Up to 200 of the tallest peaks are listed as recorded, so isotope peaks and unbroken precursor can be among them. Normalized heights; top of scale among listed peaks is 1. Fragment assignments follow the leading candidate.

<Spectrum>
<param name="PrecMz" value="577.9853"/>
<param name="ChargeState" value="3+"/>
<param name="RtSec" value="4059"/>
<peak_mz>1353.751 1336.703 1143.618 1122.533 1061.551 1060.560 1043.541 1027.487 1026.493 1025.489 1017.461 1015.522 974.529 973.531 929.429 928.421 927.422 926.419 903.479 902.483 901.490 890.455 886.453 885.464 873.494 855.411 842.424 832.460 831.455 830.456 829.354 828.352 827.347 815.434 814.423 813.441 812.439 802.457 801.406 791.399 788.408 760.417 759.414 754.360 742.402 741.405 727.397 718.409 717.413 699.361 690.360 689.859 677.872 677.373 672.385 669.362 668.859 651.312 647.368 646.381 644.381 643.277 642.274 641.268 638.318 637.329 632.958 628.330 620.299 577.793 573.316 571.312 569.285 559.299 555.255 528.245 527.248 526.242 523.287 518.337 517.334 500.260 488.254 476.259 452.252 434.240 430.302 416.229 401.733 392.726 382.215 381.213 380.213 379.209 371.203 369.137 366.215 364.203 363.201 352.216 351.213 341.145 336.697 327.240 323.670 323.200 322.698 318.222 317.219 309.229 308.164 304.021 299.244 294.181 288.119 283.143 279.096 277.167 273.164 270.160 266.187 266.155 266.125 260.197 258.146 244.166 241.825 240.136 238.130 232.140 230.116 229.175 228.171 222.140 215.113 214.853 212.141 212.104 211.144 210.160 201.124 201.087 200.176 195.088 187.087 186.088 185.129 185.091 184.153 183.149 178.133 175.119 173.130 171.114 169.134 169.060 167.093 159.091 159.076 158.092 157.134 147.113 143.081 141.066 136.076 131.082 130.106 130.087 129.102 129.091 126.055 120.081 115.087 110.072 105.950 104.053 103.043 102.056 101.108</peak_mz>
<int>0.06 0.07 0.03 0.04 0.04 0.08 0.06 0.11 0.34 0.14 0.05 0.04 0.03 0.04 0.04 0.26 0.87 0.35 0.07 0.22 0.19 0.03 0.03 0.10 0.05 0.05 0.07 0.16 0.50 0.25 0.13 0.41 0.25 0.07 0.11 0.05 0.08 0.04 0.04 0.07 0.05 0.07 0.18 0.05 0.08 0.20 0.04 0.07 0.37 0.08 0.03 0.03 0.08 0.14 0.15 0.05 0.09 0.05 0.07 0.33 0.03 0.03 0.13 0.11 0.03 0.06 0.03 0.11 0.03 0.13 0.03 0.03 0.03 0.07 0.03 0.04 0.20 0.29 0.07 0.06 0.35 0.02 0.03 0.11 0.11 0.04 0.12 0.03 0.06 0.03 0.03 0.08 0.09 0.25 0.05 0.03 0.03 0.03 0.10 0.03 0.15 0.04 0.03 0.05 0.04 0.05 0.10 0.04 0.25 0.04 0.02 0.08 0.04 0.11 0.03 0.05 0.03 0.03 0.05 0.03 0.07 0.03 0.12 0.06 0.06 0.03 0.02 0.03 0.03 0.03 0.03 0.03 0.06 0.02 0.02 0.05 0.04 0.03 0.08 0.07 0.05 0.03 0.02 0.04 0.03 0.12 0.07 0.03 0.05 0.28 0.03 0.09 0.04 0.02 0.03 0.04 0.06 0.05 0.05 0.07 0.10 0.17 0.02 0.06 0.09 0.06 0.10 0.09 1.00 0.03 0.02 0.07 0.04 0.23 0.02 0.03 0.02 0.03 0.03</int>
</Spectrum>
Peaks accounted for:
101.108 → K immonium
102.056 → E immonium
110.072 → H immonium
115.087 → int. AA-CO
129.102 → y1-H2O
130.087 → y1-NH3
130.106 → y1-H2O iso1
131.082 → int. SA-CO
141.066 → int. SA-H2O
143.081 → int. AA
147.113 → y1
157.134 → a2
158.092 → int. AN-CO
159.076 → int. SA
167.093 → int. GH-CO
171.114 → int. LG
173.130 → int. SL-CO
185.129 → b2
186.088 → int. AN
195.088 → int. GH
201.087 → int. AE
201.124 → int. SL
212.104 → int. SAA-H2O
230.116 → int. SAA
240.136 → int. VSA-H2O
258.146 → int. VSA
260.197 → y2
266.125 → int. AGH
288.119 → int. AES
294.181 → int. PPV
317.219 → y3
318.222 → y3 iso1
336.697 → b7++
351.213 → a4
352.216 → a4 iso1
371.203 → b8-H2O++
379.209 → b4
380.213 → b4 iso1
381.213 → int. PPVS
382.215 → int. PPVS iso1
416.229 → y8++
430.302 → y4
452.252 → int. PPVSA
476.259 → b5
517.334 → y5
518.337 → y5 iso1
523.287 → int. PPVSAA
571.312 → y12-H2O++
573.316 → b6
646.381 → y6
668.859 → y14-NH3++
669.362 → y14-NH3++ iso1
672.385 → b7
677.373 → y14++
677.872 → y14++ iso1
699.361 → b15-H2O++
717.413 → y7
741.405 → b8-H2O
742.402 → b8-H2O iso1
759.414 → b8
760.417 → b8 iso1
802.457 → a9
812.439 → b9-H2O
813.441 → b9-H2O iso1
814.423 → y8-NH3
815.434 → y8-NH3 iso1
830.456 → b9
831.455 → y8
832.460 → y8 iso1
873.494 → a10
885.464 → y9-NH3
901.490 → b10
973.531 → y10
974.529 → y10 iso1
1015.522 → b11
1043.541 → y11-NH3
1060.560 → y11
1336.703 → y14-NH3
1353.751 → y14
ID: IAGHPPVSAANAESLGLK (99%)
Molecular formula: C76H126N22O24 | Theoretical neutral mass: 1730.9315 Da | Backbone bonds with an ion: 15 of 17 | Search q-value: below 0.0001 | Observed mass: 1730.934 Da | Residues whose order the peaks leave open: I1-A2, G3-H4

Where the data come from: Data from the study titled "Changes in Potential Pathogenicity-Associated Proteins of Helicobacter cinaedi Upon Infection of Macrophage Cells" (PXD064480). The sample originates from Helicobacter cinaedi CCUG 18818 = ATCC BAA-847. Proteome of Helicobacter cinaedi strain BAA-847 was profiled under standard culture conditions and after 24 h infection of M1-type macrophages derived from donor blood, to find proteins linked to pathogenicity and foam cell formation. Recorded for this sample: strain: ATCC BAA-847. Peptides were generated by digestion with trypsin. Measured on Q Exactive HF.